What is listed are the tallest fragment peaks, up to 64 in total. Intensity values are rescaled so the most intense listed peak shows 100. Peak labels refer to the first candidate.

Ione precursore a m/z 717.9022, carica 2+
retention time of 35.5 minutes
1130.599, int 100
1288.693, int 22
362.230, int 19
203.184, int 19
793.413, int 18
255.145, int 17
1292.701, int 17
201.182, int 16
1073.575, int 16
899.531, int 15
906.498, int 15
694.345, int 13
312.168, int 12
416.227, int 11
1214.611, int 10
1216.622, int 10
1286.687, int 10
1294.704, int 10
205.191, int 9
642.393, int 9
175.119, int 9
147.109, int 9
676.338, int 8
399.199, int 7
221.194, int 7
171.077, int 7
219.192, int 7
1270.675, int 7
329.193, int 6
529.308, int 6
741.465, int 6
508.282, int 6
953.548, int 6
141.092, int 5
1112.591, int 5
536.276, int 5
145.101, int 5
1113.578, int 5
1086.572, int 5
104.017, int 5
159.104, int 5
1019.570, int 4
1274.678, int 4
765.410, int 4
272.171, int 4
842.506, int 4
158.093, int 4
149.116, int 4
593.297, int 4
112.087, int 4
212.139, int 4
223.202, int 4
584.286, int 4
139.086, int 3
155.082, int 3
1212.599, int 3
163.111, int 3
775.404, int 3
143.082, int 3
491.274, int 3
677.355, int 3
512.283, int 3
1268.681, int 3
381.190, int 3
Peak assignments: 175.119 [y1], 272.171 [y2], 329.193 [y3], 416.227 [y4], 529.308 [y5], 642.393 [y6], 741.465 [y7], 842.506 [y8], 899.531 [y9], 1073.575 [y10], 362.230 [b1], 536.276 [b2], 593.297 [b3], 694.345 [b4], 793.413 [b5], 906.498 [b6], 1019.570 [b7], 158.093 [y1-NH3], 255.145 [y2-NH3], 312.168 [y3-NH3], 399.199 [y4-NH3], 512.283 [y5-NH3], 676.338 [b4-H2O], 775.404 [b5-H2O], 508.282 [a2], 112.087 [imm. R-NH3]
Proposed sequence: (itraq8)-GC(pam)GTVLLSGPR
Conf.: 90%
Modified residues: an iTRAQ 8-plex tag on the N-terminus and propionamide on C2; Bonds covered: 10 of 10; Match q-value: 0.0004; Stretches of unproven order: none

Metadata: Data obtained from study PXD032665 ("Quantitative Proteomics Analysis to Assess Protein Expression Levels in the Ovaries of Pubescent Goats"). The specimen is from Capra hircus. Conditions of this sample: strain: Anhui white goat; material: ovary; itraq mix: prepubertal and pubertal ovaries. Digestion: trypsin. Acquired on Q Exactive HF.